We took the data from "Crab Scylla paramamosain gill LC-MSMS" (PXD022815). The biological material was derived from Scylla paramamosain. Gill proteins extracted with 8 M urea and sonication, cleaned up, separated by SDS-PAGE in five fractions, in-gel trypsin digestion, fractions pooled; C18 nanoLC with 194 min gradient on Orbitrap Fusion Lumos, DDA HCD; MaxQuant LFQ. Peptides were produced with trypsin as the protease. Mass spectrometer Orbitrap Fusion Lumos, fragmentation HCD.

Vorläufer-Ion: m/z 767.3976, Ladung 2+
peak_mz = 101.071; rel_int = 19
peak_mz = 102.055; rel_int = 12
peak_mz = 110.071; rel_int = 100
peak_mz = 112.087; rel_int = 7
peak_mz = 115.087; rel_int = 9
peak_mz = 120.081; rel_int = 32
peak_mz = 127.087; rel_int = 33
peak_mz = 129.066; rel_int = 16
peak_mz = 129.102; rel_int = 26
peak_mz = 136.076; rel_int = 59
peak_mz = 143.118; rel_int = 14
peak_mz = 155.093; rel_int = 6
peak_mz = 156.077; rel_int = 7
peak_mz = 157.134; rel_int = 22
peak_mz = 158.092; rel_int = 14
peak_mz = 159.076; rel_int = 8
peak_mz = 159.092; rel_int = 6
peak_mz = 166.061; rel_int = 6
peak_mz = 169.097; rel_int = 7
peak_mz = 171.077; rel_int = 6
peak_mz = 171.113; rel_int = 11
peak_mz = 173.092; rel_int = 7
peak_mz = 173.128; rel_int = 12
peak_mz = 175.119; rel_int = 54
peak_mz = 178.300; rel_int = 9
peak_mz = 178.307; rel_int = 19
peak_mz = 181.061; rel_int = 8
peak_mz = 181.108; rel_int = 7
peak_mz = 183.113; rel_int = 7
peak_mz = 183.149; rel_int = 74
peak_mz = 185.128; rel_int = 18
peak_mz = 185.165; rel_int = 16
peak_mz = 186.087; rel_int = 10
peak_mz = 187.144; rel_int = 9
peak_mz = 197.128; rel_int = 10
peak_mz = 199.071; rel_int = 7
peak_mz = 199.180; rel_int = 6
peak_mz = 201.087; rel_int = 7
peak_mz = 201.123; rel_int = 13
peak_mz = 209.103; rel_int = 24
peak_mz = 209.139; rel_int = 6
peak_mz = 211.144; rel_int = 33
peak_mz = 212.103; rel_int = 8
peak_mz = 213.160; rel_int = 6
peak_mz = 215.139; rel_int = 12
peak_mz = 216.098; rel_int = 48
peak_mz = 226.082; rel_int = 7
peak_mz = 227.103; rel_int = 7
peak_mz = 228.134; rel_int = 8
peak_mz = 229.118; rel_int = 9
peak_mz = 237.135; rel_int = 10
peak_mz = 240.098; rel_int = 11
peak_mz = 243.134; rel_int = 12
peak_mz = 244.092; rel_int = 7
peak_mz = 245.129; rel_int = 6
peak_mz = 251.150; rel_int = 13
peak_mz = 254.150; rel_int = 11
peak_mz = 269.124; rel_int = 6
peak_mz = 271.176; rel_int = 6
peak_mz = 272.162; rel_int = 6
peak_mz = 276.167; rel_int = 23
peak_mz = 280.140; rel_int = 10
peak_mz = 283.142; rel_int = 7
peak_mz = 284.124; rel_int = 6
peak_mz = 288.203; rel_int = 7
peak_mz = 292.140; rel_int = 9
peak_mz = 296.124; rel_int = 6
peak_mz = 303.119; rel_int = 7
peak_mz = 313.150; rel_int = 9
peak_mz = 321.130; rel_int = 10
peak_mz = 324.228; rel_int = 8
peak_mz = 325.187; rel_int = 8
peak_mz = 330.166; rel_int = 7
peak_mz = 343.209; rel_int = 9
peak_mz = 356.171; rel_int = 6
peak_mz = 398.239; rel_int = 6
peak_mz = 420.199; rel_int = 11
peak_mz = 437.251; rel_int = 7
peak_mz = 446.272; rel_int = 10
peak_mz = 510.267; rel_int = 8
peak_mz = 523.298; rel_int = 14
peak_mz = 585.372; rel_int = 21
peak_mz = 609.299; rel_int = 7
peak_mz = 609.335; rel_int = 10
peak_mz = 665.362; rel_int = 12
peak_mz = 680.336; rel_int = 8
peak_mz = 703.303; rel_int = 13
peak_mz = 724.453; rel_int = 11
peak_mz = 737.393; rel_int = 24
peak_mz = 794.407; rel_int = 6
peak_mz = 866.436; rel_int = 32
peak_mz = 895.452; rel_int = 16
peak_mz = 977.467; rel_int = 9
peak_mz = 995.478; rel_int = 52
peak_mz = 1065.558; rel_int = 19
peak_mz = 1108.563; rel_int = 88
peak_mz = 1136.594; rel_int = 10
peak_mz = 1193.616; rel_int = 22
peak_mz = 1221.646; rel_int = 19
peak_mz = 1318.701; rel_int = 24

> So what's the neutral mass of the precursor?
With 1.00728 as the proton mass, (m/z − 1.00728) × 2 = 1532.781 Da.

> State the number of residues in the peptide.
The peptide has 13 residues.

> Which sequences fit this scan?
TNPILEEQYTGLR (confident)

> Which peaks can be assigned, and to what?
immonium Q = 101.071; immonium E = 102.055; immonium R-NH3 = 112.087; immonium Y = 136.076; y(1)-NH3 = 158.092; y(1) = 175.119; b(2)-NH3 = 199.071; b(2) = 216.098; int. TGL-H2O = 254.150; y(2)-NH3 = 271.176; int. TGL = 272.162; y(2) = 288.203; b(3)-NH3 = 296.124; b(3) = 313.150; int. PIL = 324.228; int. NPI = 325.187; y(4) = 446.272; y(5) = 609.335; y(6) = 737.393; y(7) = 866.436; y(8)-H2O = 977.467; y(8) = 995.478; y(9) = 1108.563; y(10) = 1221.646; y(11) = 1318.701

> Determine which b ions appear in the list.
b2 and b3.

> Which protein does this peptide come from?
Ferritin (O3P69_000403, A0AAW0UX55), residues 200 to 212.